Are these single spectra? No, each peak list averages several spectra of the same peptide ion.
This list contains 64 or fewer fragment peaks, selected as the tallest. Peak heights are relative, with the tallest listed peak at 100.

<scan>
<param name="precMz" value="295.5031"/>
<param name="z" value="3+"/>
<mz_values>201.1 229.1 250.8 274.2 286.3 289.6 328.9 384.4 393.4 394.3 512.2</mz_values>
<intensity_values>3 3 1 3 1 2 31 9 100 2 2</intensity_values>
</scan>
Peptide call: VERPEVR
Probability correct: 99%
Mods: none | Elemental formula: C37H65N13O12 | Source protein: Glycerol kinase (glpK, P0A6F3) | Position in protein: 431-437
Fragment assignments:
274.2 → y2
328.9 → y5 2+
393.4 → y6 2+
229.1 → b2
384.4 → y6-H2O 2+
201.1 → a2

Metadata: The analysed material came from Escherichia coli. Fragmented using CID. Fragment tolerance: 0.5 m/z.